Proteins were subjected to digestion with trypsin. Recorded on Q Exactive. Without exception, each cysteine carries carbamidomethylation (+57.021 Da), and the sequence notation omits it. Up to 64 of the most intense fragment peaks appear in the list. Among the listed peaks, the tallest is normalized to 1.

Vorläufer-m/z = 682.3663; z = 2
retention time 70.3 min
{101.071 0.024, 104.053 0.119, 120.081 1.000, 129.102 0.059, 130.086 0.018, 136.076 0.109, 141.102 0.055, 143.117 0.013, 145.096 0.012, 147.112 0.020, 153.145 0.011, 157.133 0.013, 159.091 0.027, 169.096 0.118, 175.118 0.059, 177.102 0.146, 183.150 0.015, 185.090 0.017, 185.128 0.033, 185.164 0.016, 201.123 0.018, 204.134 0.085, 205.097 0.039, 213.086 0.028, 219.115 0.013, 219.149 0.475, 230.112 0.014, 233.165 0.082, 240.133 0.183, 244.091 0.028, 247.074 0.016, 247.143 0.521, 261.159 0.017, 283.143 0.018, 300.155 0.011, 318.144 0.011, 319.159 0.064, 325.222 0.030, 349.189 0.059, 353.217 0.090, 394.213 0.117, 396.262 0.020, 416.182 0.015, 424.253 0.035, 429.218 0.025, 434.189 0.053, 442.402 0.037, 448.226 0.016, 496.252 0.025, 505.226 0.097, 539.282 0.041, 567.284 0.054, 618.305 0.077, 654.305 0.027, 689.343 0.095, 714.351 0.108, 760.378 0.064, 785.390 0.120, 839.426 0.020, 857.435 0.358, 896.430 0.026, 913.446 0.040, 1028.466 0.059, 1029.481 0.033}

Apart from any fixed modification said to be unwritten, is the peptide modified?
Nope.

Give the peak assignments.
  120.081 immonium F
  129.102 y1-H2O
  130.086 y1-NH3
  141.102 int PA-CO
  147.112 y1
  157.133 int AL-CO
  169.096 int PA
  185.128 int AL
  204.134 y2
  219.149 a2
  233.165 int FL-CO
  240.133 int PAA
  247.143 b2
  261.159 int FL
  300.155 int LAD
  319.159 y3
  353.217 int LPAA
  394.213 b3
  416.182 y4-H2O
  424.253 int PAALA
  429.218 y9^2
  434.189 y4
  505.226 y5
  539.282 int PAALAD
  618.305 y6
  689.343 y7
  760.378 y8
  839.426 y9-H2O
  857.435 y9

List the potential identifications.
FVFLPAALADDGK (high, 99%)
Probable co-eluting peptide: GFMDQAFASFSR (2+), giving y1 175.118, b2 205.097, y4 496.252, y5 567.284, y6 714.351, y7 785.390, y8 913.446